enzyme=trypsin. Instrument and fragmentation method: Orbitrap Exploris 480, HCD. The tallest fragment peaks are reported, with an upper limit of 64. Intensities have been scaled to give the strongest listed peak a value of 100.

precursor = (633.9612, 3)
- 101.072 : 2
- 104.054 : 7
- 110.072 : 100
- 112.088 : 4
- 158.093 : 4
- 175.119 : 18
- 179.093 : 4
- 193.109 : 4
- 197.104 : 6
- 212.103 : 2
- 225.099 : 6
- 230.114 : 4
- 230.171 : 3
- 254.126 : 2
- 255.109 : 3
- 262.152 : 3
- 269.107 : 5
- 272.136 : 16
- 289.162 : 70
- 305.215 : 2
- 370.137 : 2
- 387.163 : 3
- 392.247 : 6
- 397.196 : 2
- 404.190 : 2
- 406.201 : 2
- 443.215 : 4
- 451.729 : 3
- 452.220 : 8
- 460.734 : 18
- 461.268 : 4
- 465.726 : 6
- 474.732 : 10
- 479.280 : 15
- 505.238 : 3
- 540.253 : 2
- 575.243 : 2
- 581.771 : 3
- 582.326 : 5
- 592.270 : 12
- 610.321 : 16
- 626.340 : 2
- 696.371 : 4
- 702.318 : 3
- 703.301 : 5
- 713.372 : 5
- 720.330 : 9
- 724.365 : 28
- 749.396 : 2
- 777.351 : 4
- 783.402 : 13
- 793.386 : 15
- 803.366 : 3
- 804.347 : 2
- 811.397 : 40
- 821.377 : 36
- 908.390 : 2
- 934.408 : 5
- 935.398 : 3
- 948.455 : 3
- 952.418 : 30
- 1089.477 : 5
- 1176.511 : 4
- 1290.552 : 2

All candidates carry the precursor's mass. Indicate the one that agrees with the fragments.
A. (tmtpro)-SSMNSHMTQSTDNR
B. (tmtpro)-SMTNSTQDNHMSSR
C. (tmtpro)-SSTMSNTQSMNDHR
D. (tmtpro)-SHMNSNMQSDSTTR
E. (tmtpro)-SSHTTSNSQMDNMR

A = (tmtpro)-SSMNSHMTQSTDNR.

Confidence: 0.99
Assignments: {"110.072": "imm(H)", "289.162": "y2", "811.397": "b5", "821.377": "y7", "952.418": "y8", "724.365": "b4", "175.119": "y1", "272.136": "y2-NH3", "610.321": "b3", "793.386": "b5-H2O", "479.280": "b2", "783.402": "a5", "592.270": "y5", "474.732": "b6(2+)", "720.330": "y6", "104.054": "imm(M)", "392.247": "b1", "465.726": "b6-H2O(2+)", "225.099": "int SH", "197.104": "int SH-CO", "1089.477": "y9", "269.107": "int HM", "703.301": "y6-NH3", "582.326": "a3", "934.408": "y8-H2O", "158.093": "y1-NH3", "696.371": "a4", "230.114": "int TQ", "112.088": "imm(R-NH3)", "1176.511": "y10", "461.268": "b2-H2O", "505.238": "y4", "803.366": "y7-H2O", "948.455": "b6", "581.771": "b8-H2O(2+)", "935.398": "y8-NH3", "702.318": "y6-H2O", "387.163": "y3-NH3", "404.190": "y3", "804.347": "y7-NH3", "101.072": "imm(Q)", "540.253": "b7(2+)", "212.103": "int TQ-H2O", "575.243": "y5-NH3", "305.215": "cleaved tag", "1290.552": "y11"}